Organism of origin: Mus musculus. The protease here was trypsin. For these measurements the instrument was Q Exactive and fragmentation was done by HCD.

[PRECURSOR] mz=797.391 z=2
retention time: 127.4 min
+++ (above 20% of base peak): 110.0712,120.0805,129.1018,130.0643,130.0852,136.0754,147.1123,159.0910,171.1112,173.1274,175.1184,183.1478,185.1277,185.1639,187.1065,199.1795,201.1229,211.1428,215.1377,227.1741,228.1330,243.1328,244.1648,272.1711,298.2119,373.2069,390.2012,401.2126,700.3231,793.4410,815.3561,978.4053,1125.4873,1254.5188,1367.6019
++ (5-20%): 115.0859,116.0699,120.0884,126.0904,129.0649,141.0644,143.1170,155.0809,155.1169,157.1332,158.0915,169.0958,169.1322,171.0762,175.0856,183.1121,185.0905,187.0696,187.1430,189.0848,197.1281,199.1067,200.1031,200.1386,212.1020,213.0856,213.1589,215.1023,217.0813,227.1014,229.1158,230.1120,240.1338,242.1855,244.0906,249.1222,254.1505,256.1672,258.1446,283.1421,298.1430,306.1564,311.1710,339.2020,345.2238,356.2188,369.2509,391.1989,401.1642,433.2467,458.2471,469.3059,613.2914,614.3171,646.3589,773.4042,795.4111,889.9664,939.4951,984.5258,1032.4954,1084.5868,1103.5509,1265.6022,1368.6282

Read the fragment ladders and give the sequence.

Precursor: m/z 797.391; charge: 2+; neutral mass: 1592.767 Da.

y ladder, read from the C-terminal end, beginning with water plus a proton (19.018):
y1 175.1184: +156.1006 = R
y3 401.2126: +226.0942 = possibly E + P
y5 613.2914: +212.0788 = possibly D + P
y6 700.3231: +87.0317 = S
y7 815.3561: +115.0330 = D
y8 978.4053: +163.0492 = Y
y9 1125.4873: +147.0820 = F
y10 1254.5188: +129.0315 = E
y11 1367.6019: +113.0831 = L/I
End of the y ladder to MH+: 226.17 = possibly L/I + L/I

b series (read from the N-terminus; start 1.007, a proton):
b2 227.1741: +226.1668 = possibly L/I + L/I
b4 469.3059: +242.1318 = possibly E + L/I, or K + N

Partial sequence: <226.1668>LEFYDS<212.0788><226.0942>R. Leu and Ile weigh the same, so both are written L.

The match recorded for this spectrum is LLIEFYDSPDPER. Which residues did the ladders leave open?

The gap of 226.1668 is LL, calculated 226.168.
The gap of 212.0788 is PD, calculated 212.080.
The gap of 226.0942 is PE, calculated 226.095.
Whole peptide: calculated 1592.772 Da, measured 1592.767.

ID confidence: firm
Interpreted peaks:
120.0805  F immonium
136.0754  Y immonium
158.0915  y(1)-NH3
175.1184  y(1)
185.0905  SP internal
199.1067  PE-CO internal
199.1795  a(2)
213.0856  PD internal
215.1377  IE-CO internal
227.1014  PE internal
227.1741  b(2)
243.1328  IE internal
356.2188  LIE internal
390.2012  IEF internal
401.2126  y(3)
469.3059  b(4)
613.2914  y(5)
700.3231  y(6)
815.3561  y(7)
978.4053  y(8)
1125.4873  y(9)
1254.5188  y(10)
1367.6019  y(11)